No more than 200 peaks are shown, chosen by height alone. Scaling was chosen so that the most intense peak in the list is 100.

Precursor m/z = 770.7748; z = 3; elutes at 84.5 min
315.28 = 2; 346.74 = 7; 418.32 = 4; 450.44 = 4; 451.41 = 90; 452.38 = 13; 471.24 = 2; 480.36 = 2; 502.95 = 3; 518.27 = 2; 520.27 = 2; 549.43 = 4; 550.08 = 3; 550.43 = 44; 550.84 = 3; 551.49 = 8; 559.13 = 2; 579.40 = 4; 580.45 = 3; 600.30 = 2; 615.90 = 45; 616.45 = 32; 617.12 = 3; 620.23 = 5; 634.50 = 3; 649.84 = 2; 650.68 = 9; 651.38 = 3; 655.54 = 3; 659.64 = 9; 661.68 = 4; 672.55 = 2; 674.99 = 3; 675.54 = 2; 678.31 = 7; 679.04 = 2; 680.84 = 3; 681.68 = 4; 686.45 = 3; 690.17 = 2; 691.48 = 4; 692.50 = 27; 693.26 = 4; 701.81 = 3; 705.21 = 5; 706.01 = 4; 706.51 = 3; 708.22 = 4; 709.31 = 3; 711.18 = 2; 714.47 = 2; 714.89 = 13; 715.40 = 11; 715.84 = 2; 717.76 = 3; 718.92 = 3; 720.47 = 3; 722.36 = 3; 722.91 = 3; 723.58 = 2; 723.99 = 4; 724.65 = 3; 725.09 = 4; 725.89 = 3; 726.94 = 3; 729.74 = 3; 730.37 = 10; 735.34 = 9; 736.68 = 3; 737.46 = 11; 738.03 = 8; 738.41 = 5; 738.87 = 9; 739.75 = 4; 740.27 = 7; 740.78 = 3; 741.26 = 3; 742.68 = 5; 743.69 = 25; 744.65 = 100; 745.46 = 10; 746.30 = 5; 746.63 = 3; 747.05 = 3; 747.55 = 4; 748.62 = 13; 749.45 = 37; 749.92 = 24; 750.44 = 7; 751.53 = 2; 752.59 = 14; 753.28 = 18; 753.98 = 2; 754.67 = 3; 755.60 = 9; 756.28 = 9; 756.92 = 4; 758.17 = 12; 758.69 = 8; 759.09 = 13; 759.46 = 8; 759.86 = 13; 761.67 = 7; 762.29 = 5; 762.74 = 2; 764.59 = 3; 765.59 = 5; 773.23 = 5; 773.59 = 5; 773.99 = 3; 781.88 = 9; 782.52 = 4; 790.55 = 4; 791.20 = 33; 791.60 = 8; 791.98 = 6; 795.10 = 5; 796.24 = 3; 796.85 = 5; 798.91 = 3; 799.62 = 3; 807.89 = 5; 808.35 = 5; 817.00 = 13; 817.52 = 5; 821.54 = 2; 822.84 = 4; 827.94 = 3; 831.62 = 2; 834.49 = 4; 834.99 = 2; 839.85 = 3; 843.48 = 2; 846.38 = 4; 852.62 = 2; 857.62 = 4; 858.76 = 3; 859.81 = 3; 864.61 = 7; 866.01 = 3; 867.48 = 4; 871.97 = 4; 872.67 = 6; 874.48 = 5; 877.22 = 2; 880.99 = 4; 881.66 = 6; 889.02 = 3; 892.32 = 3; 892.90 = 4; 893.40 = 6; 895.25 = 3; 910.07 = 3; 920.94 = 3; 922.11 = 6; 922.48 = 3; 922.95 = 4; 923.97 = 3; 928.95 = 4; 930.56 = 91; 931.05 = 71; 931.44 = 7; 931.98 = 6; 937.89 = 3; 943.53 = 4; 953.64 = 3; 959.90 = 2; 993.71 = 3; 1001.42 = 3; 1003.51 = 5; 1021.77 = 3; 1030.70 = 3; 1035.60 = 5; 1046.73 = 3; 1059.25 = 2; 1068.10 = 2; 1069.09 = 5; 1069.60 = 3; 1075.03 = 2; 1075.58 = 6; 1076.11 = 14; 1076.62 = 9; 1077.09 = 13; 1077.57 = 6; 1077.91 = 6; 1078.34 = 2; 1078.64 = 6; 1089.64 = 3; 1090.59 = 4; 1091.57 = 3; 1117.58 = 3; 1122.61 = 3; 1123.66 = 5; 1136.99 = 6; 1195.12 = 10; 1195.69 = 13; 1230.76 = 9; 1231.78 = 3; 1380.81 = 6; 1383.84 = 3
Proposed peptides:
1. (tmtpro)-LTNLQENLSEVSQVK(tmtpro) (probable)
Formula: C88[13C]14H174N22[15N]4O33
Calculated mass: 2309.3088 Da
Error: -2.7 ppm
Organism: Homo sapiens
Measured neutral mass: 2309.303 Da
Ion assignments: 418.32 is b1; 451.41 is y1; 452.38 is y1 isotope; 550.43 is y2; 615.90 is b8++; 659.64 is b9++; 714.89 is b10-H2O++; 817.00 is b12++; 864.61 is y5; 930.56 is b14++; 1117.58 is b7; 1230.76 is b8; 1231.78 is b8 isotope

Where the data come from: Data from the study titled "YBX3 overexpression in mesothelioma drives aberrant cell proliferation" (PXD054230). Sample source (organism): Homo sapiens. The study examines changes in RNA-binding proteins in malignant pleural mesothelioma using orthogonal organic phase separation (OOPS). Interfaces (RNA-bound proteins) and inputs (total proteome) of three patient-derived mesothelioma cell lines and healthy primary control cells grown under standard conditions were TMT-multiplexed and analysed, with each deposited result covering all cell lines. Sample conditions: material: cultured cells; extract: OOPS interface (RNA-bound proteins); mixed conditions: mesothelioma patient-derived cell lines 7T, 8T, 13T and healthy primary control cells. Digestion was done with trypsin. Fragmentation: CID; instrument: Orbitrap Fusion Lumos. The fragment scans are low resolution (about ±0.5 m/z).